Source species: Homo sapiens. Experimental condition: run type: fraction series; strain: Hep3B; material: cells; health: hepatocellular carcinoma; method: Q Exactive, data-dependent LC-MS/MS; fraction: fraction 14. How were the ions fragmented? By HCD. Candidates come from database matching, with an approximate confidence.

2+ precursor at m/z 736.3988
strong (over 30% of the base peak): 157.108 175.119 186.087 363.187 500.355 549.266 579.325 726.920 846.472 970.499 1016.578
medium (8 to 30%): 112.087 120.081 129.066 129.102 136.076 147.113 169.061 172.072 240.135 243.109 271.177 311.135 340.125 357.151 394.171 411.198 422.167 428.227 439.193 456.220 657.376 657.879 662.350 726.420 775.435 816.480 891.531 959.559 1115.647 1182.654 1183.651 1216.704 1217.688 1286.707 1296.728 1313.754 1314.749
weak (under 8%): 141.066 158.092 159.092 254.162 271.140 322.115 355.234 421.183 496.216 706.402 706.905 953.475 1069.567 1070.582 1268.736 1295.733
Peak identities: y(1) at 147.11; y(3) at 363.19; y(4) at 549.27; y(5) at 662.35; y(6) at 775.44; y(7) at 846.47; y(8) at 959.56; y(9) at 1016.58; y(10) at 1115.65; y(12) at 1286.71; b(2) at 186.09; b(3) at 243.11; b(4) at 357.15; b(5) at 456.22; y(1)-H2O at 129.10; b(2)-NH3 at 169.06; b(4)-NH3 at 340.13; b(5)-NH3 at 439.19; b(6)-NH3 at 496.22; a(2) at 158.09; a(5) at 428.23; internal GN at 172.07; internal GNV at 271.14; internal GLAL at 355.23; imm W at 159.09
Sequences that fit:
  GQGNVGLALLWSEK	99%
Precursor mass error: -0.0 ppm; Bond coverage: 11 of 13; Protein: Iron-sulfur cluster assembly factor IBA57, mitochondrial (IBA57, Q5T440); Residues: 313-326; Taxon: Homo sapiens; Precursor neutral mass: 1470.783 Da